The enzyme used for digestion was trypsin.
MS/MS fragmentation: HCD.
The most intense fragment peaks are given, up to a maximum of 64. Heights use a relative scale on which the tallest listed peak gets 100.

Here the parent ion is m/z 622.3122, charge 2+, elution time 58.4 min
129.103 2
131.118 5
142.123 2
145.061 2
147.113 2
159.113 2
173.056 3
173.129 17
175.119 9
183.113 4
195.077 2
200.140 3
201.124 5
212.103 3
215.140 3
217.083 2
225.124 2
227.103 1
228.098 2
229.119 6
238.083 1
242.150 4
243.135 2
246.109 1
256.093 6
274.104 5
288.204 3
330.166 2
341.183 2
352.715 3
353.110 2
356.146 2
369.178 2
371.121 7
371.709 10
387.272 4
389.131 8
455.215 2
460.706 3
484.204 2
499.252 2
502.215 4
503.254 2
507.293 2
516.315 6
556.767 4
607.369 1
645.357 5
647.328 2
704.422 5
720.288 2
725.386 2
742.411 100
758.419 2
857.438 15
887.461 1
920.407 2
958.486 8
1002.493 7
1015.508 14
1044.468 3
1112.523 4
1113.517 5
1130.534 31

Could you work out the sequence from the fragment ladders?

Taking the precursor at m/z 622.3122 with its charge of 2+, we get a neutral mass of 1242.610 Da.

y ladder from the C-terminus, baseline water + proton = 19.018:
y1 175.119: +156.101 = R
y2 288.204: +113.085 = L/I
y3 387.272: +99.068 = V
y4 516.315: +129.043 = E
y5 645.357: +129.042 = E
y6 742.411: +97.054 = P
y7 857.438: +115.027 = D
y8 958.486: +101.048 = T
y9 1015.508: +57.022 = G
y10 1130.534: +115.026 = tentatively D
Last y ion to whole peptide (MH+): 113.08 = L/I

b series, N-terminal end first, starting from the mass of a proton (1.007):
b2 229.119: +228.112 = maybe D + L/I, or E + V, or M + P; order not shown
b 502.215: +273.096 = maybe S + W; order not shown

Putting the steps together: L[115.026]GTDPEEVLR. This is not a full sequence. Each L may be isoleucine.

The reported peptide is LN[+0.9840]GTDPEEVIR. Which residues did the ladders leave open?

115.026 Da is N[+0.9840], whose residues add up to 115.027.
Calculated mass 1242.609 Da; observed 1242.610 Da.

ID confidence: 99%
Peak annotations: 145.061 [internal N[+0.9840]G-CO], 173.056 [internal N[+0.9840]G], 175.119 [y1+], 201.124 [a2+], 217.083 [internal TD], 227.103 [internal PE], 229.119 [b2+], 256.093 [internal N[+0.9840]GT-H2O], 274.104 [internal N[+0.9840]GT], 288.204 [y2+], 356.146 [internal PEE], 369.178 [b4-H2O+], 371.709 [y6++], 387.272 [y3+], 389.131 [internal N[+0.9840]GTD], 455.215 [internal PEEV], 484.204 [b5-H2O+], 499.252 [y9-H2O++], 502.215 [b5+], 516.315 [y4+], 556.767 [y10-H2O++], 645.357 [y5+], 725.386 [y6-NH3+], 742.411 [y6+], 857.438 [y7+], 958.486 [y8+], 1015.508 [y9+], 1112.523 [y10-H2O+], 1113.517 [y10-NH3+], 1130.534 [y10+]